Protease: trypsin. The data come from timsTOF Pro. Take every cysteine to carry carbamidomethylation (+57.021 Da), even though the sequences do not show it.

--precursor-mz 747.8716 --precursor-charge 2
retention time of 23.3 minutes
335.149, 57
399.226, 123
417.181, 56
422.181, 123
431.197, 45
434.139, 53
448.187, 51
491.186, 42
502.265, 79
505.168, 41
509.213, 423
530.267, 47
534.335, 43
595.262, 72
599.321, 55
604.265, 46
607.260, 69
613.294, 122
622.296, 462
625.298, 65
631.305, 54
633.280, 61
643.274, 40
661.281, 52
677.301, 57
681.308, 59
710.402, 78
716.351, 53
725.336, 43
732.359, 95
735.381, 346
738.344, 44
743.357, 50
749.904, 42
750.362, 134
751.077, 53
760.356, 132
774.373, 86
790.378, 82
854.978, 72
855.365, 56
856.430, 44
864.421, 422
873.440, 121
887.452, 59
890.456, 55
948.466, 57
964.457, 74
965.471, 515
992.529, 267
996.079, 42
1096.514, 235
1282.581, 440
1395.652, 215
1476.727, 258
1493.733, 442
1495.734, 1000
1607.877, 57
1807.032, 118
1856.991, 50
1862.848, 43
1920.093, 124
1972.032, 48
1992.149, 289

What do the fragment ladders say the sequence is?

Taking the precursor at m/z 747.8716 with its charge of 2+, we get a neutral mass of 1493.729 Da.

y ions: C-terminus first, starting mass water plus a proton (19.018):
y2 335.149: +316.131 = possibly C(+57.02) + R (order not shown)
y3 422.181: +87.032 = S
y4 509.213: +87.032 = S
y5 622.296: +113.083 = L/I
y6 735.381: +113.085 = L/I
y7 864.421: +129.040 = E
y8 965.471: +101.050 = T
y9 1096.514: +131.043 = M
y ion 1282.581: +186.067 = possibly W, or A + D, or E + G (order not shown)
y ion 1395.652: +113.071 = L/I
Difference between MH+ and the last y ion: 99.08 = V

From a start of one proton (1.007), the b ions read from the N-terminal end:
b ion 399.226: +398.219 = unidentified residues
b ion 530.267: +131.041 = M
b ion 631.305: +101.038 = T
b ion 760.356: +129.051 = E
b ion 873.440: +113.084 = L/I

Together the steps give VL[gap 186.067]MTELLSS[gap 316.131], with each open stretch written as its mass. L stands for leucine or isoleucine, which have the same mass.

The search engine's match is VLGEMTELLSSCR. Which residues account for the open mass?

The gap of 186.067 is GE, calculated 186.064.
The gap of 316.131 is C[+57.0215]R, calculated 316.132.
Peptide mass: 1493.722 Da (calculated).

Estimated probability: 99%
Peak identities:
y2: 335.149
b4: 399.226
y3: 422.181
internal LGEM: 431.197
internal LSSC: 448.187
a5: 502.265
y4: 509.213
b5: 530.267
y10-H2O^2: 604.265
b6-H2O: 613.294
y5: 622.296
b6: 631.305
y11-NH3^2: 633.280
a7: 732.359
y6: 735.381
b7: 760.356
y7: 864.421
b8: 873.440
y8: 965.471
y9: 1096.514
y11: 1282.581
y12: 1395.652